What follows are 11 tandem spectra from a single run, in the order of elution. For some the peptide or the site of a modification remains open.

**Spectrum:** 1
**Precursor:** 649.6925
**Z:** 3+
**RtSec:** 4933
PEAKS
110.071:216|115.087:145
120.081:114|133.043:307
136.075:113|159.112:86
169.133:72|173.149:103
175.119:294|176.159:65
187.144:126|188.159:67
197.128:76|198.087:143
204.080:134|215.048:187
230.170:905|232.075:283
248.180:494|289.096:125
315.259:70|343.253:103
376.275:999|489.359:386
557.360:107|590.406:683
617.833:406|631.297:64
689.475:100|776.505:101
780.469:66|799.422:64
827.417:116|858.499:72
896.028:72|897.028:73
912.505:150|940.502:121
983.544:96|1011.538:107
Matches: {"AC[+57.0215]GVSRPVIAC[+57.0215]SVTIK[+229.1629]": 0.99}
Molecular formula: C80[13C]4H148N23[15N]O24S2; Organism: Mus musculus; Neutral mass: 1946.056 Da
Fragment matches: 376.275: y1 | 230.170: cleaved tag | 590.406: y3 | 489.359: y2 | 133.043: imm. C(cam) | 232.075: b2 | 912.505: a9 | 204.080: a2 | 289.096: b3 | 940.502: b9 | 827.417: b8 | 1011.538: b10 | 776.505: y5 | 689.475: y4 | 983.544: a10 | 197.128: internal PV | 858.499: y14^2 | 169.133: internal PV-CO | 799.422: a8 | 631.297: b6

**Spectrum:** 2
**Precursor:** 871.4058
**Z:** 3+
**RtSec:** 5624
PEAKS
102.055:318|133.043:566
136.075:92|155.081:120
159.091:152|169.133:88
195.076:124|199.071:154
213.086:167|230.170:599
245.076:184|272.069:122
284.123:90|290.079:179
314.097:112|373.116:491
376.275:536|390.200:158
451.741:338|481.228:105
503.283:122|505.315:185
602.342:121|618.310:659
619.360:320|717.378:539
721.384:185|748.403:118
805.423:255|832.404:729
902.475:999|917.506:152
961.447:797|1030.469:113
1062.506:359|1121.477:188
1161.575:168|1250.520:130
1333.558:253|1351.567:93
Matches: {"[+229.1629]-C[+57.0215]LDVDEC[+57.0215]ETVVC[+57.0215]PGENEK[+229.1629] isolated at M+1": 0.99}
Molecular formula: C101[13C]8H177N25[15N]2O40S3; Organism: Mus musculus; Neutral mass: 2611.196 Da (M+1 peak)
Fragment matches: 902.475: y6 | 961.447: b6 | 832.404: b5 | 618.310: b3 | 230.170: cleaved tag | 133.043: imm. C(cam) | 717.378: b4 | 376.275: y1 | 1062.506: y7 | 451.741: y6^2 | 619.360: y3 | 102.055: imm. E | 805.423: y5 | 1333.558: b9-H2O | 1121.477: b7 | 505.315: y2 | 245.076: internal DE | 290.079: internal EC[+57.0215] | 1161.575: y8 | 390.200: b1 | 1250.520: b8 | 503.283: b2 | 272.069: internal EC[+57.0215]-H2O | 155.081: internal PG | 748.403: y4 | 1351.567: b9 | 284.123: internal PGE

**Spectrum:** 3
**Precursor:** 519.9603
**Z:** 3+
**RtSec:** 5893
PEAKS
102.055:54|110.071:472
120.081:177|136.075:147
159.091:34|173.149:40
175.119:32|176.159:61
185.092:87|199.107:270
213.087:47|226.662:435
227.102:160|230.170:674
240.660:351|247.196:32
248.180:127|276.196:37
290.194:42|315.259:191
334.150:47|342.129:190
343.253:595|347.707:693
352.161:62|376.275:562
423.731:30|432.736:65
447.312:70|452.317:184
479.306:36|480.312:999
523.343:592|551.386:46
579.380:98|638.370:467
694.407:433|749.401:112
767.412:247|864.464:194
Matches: {"[+229.1629]-LHVDPEN[+0.9840]FK[+229.1629]": 0.99}
Molecular formula: C66[13C]8H114N14[15N]2O20; Neutral mass: 1556.859 Da
Fragment matches: 480.312: b2 | 347.707: b4^2 | 230.170: cleaved tag | 343.253: b1 | 523.343: y2 | 376.275: y1 | 110.071: imm. H | 638.370: y3 | 694.407: b4 | 240.660: b2^2 | 199.107: internal PE-CO | 767.412: y4 | 864.464: y5 | 315.259: a1 | 342.129: internal DPE | 452.317: a2 | 120.081: imm. F | 227.102: internal PE | 749.401: y4-H2O | 579.380: b3 | 185.092: internal DP-CO | 432.736: y5^2 | 352.161: internal HVD | 102.055: imm. E | 213.087: internal DP | 551.386: a3 | 290.194: b3^2 | 423.731: y5-H2O^2

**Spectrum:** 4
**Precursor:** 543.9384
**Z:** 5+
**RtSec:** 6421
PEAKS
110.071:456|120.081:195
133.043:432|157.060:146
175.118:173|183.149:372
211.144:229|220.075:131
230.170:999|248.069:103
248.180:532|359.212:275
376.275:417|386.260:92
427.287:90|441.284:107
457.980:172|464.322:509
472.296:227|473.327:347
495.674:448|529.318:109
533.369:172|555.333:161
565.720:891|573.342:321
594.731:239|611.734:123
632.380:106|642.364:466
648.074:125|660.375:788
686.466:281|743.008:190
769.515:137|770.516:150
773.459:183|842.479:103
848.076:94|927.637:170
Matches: {"[+229.1629]-ELTSIC[+57.0215]SPIISK[+229.1629]PK[+229.1629]PK[+229.1629] isolated at M+1": 0.99}
Molecular formula: C112[13C]16H220N24[15N]4O32S; Organism: Mus musculus; Neutral mass: 2714.656 Da (M+1 peak)
Fragment matches: 230.170: cleaved tag | 565.720: y9^3 | 660.375: b4 | 464.322: y4^2 | 642.364: b4-H2O | 495.674: y7^3 | 133.043: imm. C(cam) | 376.275: y1 | 183.149: internal PI-CO | 473.327: y2 | 573.342: b3 | 686.466: y6^2 | 359.212: b1 | 594.731: y10^3 | 211.144: internal PI | 472.296: b2 | 743.008: y7^2 | 773.459: b5 | 533.369: y8^3 | 457.980: y6^3 | 927.637: y4 | 555.333: b3-H2O | 220.075: internal C[+57.0215]S-CO | 648.074: y11^3 | 632.380: a4 | 248.069: internal C[+57.0215]S | 848.076: y9^2

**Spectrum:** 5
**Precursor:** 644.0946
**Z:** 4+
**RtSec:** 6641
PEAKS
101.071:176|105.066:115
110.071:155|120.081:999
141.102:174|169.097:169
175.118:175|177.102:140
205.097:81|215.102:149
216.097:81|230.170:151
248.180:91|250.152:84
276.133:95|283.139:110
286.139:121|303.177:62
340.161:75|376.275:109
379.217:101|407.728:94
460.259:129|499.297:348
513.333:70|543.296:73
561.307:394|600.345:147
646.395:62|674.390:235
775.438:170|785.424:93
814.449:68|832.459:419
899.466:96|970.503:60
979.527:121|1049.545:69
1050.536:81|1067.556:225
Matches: {"[+229.1629]-TETITGFQVDAIPANGQTPVQR isolated at M+1": 0.99}
Molecular formula: C109[13C]4H183N30[15N]O37; Organism: Mus musculus; Neutral mass: 2572.349 Da (M+1 peak)
Fragment matches: 120.081: imm. F | 832.459: b6 | 561.307: b3 | 499.297: y4 | 674.390: b4 | 1067.556: y10 | 101.071: imm. Q | 175.118: y1 | 141.102: internal PA-CO | 775.438: b5 | 169.097: internal PA | 230.170: cleaved tag | 215.102: internal VD | 600.345: y5 | 177.102: internal GF-CO | 460.259: b2 | 286.139: internal VDA | 979.527: b7 | 283.139: internal PAN | 899.466: y8 | 276.133: internal FQ | 785.424: y7 | 250.152: y4^2 | 1050.536: y10-NH3 | 205.097: internal GF | 340.161: internal PANG | 543.296: b3-H2O | 1049.545: y10-H2O | 814.449: b6-H2O | 303.177: y2 | 646.395: a4 | 970.503: y9

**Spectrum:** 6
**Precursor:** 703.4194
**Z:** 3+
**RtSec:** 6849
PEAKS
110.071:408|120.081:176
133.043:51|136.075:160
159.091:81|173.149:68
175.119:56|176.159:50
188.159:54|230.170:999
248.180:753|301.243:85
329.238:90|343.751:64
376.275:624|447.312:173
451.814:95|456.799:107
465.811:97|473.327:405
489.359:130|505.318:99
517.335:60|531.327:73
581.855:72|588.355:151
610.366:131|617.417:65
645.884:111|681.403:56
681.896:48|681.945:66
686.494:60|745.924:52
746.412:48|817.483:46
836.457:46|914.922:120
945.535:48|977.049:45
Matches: {"[+229.1629]-VK[+229.1629]PFMTGAAEQIK[+229.1629] isolated at M+1": 0.90}
Molecular formula: C88[13C]12H166N19[15N]3O24S; Organism: Mus musculus; Neutral mass: 2107.236 Da (M+1 peak)
Fragment matches: 230.170: cleaved tag | 376.275: y1 | 120.081: imm. F | 610.366: b7^2 | 489.359: y2 | 645.884: b8^2 | 465.811: b4^2 | 329.238: b1 | 301.243: a1 | 531.327: b5^2 | 581.855: b6^2 | 617.417: y3 | 343.751: b2^2 | 686.494: b2 | 681.403: b9^2 | 745.924: b10^2

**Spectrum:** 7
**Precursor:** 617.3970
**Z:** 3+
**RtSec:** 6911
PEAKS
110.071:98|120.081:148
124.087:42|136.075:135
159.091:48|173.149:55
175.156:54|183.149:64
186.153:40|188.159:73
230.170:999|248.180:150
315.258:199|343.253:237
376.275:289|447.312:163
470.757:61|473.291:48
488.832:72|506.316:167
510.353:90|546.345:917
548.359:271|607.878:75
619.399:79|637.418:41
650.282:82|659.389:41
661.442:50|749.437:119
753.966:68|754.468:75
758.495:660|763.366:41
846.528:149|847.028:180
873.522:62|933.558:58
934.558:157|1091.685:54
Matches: {"[+229.1629]-IYLK[+229.1629]DPITAK[+229.1629] isolated at M+1": 0.99}
Molecular formula: C79[13C]12H152N15[15N]3O21; Organism: Mus musculus; Neutral mass: 1849.169 Da (M+1 peak)
Fragment matches: 230.170: cleaved tag | 546.345: b5^2 | 758.495: y5 | 376.275: y1 | 548.359: y3 | 343.253: b1 | 315.258: a1 | 506.316: b2 | 447.312: y2 | 136.075: imm. Y | 749.437: internal YLK[+229.1629]D | 619.399: b3 | 754.468: y9^2 M+1 | 488.832: b4^2 | 753.966: y9^2 | 873.522: y6 | 1091.685: b5 | 661.442: y4 | 473.291: internal K[+229.1629]D

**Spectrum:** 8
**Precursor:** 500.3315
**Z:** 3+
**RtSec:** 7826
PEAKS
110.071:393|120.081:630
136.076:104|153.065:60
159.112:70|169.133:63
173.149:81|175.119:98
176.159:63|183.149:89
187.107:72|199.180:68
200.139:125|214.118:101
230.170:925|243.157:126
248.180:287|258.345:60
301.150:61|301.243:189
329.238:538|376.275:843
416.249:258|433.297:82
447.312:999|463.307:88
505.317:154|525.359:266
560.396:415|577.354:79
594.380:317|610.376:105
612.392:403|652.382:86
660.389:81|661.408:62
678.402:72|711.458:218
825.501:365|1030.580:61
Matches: {"[+229.1629]-VPVSVNLLAK[+229.1629] isolated at M+1": 0.99}
Molecular formula: C64[13C]8H126N14[15N]2O17; Organism: Mus musculus; Neutral mass: 1497.973 Da (M+1 peak)
Fragment matches: 447.312: y2 | 230.170: cleaved tag | 376.275: y1 | 329.238: b1 | 560.396: y3 | 612.392: b4 | 825.501: b6 | 594.380: b4-H2O | 525.359: b3 | 711.458: b5 | 301.243: a1 | 214.118: internal VN | 187.107: internal VS | 159.112: internal VS-CO | 301.150: internal SVN

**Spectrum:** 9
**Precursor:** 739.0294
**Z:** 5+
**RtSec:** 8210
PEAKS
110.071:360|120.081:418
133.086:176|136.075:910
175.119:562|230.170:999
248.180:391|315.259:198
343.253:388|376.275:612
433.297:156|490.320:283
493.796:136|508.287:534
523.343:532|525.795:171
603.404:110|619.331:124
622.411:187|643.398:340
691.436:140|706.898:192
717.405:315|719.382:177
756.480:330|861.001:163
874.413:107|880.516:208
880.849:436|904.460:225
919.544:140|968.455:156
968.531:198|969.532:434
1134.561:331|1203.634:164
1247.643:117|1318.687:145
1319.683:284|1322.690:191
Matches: {"[+229.1629]-LVNSLYPEGSK[+229.1629]PVK[+229.1629]VPENPPSM[+15.9949]VFK[+229.1629] isolated at M+2": 0.55, "[+229.1629]-LVNSLYPEGSK[+229.1629]PVK[+229.1629]VPENP[+15.9949]PSMVFK[+229.1629] isolated at M+2": 0.10, "[+229.1629]-LVNSLYPEGSK[+229.1629]PVK[+229.1629]VPENPP[+15.9949]SMVFK[+229.1629] isolated at M+2": 0.10, "none of these": 0.25}
Neutral mass: 3690.111 Da (M+2 peak)
Fragment matches, taking the likeliest candidate: 230.170: cleaved tag | 136.075: imm. Y | 376.275: y1 | 523.343: y2 | 880.849: b18^3 M+1 | 120.081: imm. F | 343.253: b1 | 643.398: b4 | 756.480: b5 | 880.516: b18^3 | 315.259: a1 | 622.411: y3 | 525.795: y7^2 | 919.544: b6 | 493.796: y7-CH4SO^2

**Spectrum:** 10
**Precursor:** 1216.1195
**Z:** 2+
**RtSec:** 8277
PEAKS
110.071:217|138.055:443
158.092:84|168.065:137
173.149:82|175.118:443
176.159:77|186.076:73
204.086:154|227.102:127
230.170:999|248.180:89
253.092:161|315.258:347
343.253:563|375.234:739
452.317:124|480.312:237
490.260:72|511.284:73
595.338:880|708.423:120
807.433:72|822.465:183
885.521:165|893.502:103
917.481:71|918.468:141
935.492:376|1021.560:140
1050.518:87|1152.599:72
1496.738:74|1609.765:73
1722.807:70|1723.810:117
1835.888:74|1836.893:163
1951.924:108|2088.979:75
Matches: {"[+229.1629]-LHDINAQMVEDQGFLDSLR isolated at M+1": 0.99}
Molecular formula: C102[13C]4H169N28[15N]O34S; Organism: Mus musculus; Neutral mass: 2430.224 Da (M+1 peak)
Fragment matches: 230.170: cleaved tag | 595.338: b3 | 375.234: y3 | 343.253: b1 | 175.118: y1 | 935.492: y8 | 315.258: a1 | 480.312: b2 | 110.071: imm. H | 822.465: b5 | 1836.893: y16 M+1 | 253.092: internal HD | 1021.560: b7 | 452.317: a2 | 708.423: b4 | 1723.810: y15 M+1 | 893.502: b6 | 1050.518: y9 | 158.092: y1-NH3 | 1835.888: y16 | 1152.599: b8 | 807.433: y7 | 490.260: y4 | 917.481: y8-H2O | 1722.807: y15

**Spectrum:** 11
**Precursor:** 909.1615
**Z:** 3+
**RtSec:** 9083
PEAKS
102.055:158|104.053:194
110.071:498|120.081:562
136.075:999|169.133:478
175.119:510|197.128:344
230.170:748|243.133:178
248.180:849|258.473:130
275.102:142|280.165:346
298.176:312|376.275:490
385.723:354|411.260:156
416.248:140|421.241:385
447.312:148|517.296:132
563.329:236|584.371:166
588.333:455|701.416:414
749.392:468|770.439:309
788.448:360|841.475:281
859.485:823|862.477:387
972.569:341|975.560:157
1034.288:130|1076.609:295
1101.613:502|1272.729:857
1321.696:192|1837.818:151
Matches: {"[+229.1629]-WTAISALEYGMPVTLIGEAVFAR isolated at M+1": 0.99}
Molecular formula: C124[13C]4H199N28[15N]O34S; Organism: Mus musculus; Neutral mass: 2724.463 Da (M+1 peak)
Fragment matches: 136.075: imm. Y | 1272.729: y12 | 859.485: b6 | 230.170: cleaved tag | 120.081: imm. F | 175.119: y1 | 1101.613: b8 | 169.133: internal PV-CO | 749.392: y7 | 588.333: b3 | 701.416: b4 | 862.477: y8 | 788.448: b5 | 280.165: internal PVT-H2O | 197.128: internal PV | 972.569: b7 | 298.176: internal PVT | 770.439: b5-H2O | 1076.609: y10 | 841.475: b6-H2O | 563.329: y5 | 104.053: imm. M | 1321.696: b10 | 243.133: internal LE | 102.055: imm. E | 975.560: y9 | 411.260: internal PVTL | 416.248: b1 | 517.296: b2

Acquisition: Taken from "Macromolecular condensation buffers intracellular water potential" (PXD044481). The sample comes from Mus musculus. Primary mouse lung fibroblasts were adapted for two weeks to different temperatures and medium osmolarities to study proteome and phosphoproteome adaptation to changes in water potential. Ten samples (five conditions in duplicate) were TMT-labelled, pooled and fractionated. Digestion protease: trypsin. How were the spectra acquired? On Q Exactive, using HCD.